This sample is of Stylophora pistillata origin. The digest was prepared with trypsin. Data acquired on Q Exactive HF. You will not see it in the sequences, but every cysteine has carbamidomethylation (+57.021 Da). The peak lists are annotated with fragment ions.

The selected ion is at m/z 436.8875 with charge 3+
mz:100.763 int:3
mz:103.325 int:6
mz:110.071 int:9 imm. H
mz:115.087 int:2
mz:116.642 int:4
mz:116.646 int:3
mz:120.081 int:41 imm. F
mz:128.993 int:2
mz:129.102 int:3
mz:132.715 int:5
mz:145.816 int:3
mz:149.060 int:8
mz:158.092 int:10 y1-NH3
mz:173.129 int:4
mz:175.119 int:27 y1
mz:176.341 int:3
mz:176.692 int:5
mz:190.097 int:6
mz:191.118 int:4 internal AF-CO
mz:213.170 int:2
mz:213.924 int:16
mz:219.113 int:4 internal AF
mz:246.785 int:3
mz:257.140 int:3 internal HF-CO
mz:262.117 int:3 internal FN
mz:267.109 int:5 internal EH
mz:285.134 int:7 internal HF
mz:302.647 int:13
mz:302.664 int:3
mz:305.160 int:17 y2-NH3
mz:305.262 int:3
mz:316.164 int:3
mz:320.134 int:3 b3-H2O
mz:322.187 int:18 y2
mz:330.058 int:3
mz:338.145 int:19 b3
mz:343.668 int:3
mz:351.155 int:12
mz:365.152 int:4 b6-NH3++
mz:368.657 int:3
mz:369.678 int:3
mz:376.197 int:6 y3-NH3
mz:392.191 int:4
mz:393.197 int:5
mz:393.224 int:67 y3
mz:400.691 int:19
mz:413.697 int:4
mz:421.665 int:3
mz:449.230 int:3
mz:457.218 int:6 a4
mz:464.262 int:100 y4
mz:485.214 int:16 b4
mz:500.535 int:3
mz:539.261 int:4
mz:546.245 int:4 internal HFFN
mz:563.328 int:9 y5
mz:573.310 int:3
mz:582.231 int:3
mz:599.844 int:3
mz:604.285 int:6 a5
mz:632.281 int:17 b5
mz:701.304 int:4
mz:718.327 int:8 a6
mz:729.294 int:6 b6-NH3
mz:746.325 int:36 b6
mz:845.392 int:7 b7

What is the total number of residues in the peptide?
Residues: 11.

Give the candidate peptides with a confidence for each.
AEHFFNVAAFR, probability 99%

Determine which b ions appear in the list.
b3, b4, b5, b6 and b7.

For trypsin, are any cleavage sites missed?
It has none.

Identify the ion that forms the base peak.
Peak at m/z 464.262, assigned y4: the last 4 residues (AAFR), charge 1+.

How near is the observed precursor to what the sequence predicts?
The calculated m/z equals 436.8876; accordingly, the error equals -0.3 ppm.